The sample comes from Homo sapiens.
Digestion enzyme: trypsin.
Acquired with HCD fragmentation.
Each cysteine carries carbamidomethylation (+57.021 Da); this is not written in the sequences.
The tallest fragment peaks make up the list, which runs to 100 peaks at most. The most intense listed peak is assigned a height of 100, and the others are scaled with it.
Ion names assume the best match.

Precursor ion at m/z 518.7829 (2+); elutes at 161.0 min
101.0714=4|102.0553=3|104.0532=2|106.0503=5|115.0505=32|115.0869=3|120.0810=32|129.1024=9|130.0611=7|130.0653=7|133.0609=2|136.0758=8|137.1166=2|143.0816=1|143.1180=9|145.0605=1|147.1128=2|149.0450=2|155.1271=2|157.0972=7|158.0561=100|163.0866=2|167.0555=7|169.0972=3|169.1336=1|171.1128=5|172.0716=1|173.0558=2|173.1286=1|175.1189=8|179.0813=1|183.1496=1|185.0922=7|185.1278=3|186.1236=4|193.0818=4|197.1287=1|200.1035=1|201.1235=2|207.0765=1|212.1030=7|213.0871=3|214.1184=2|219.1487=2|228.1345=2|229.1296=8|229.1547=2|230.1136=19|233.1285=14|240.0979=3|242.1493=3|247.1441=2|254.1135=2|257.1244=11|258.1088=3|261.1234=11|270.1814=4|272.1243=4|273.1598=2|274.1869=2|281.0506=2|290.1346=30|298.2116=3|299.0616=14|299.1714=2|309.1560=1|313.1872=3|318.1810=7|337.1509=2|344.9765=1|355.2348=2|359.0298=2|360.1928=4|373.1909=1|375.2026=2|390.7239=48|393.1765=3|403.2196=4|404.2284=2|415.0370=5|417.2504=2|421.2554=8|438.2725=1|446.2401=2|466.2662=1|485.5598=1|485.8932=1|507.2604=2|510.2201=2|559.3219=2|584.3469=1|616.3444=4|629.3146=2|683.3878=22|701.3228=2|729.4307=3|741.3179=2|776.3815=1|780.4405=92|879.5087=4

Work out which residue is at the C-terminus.
Arginine, written R.

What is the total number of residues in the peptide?
Its length is 8 residues.

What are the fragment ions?
mz,ion
175.1189,y1 +R
274.1869,y2 +V
421.2554,y3 +F
683.3878,y5 +YV
780.4405,y6 +P
390.7239,y6 2+
879.5087,y7 +V
158.0561,b1 +[+43.0058]-N
257.1244,b2 +V
404.2284,y3-NH3
240.0979,b2-NH3
337.1509,b3-NH3
130.0611,a1
229.1296,a2
169.1336,int. VP-CO
197.1287,int. VP
219.1487,int. VF-CO
233.1285,int. PY-CO
247.1441,int. VF
261.1234,int. PY
360.1928,int. VPY
507.2604,int. PYVF
120.0810,F immonium
136.0758,Y immonium

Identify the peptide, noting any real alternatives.
[+43.0058]-NVPYVFVR
Probability: 0.99
Alternatives: -

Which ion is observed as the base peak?
m/z: 158.0561 | Ion: b1 | Description: the first residue (N), charge 1+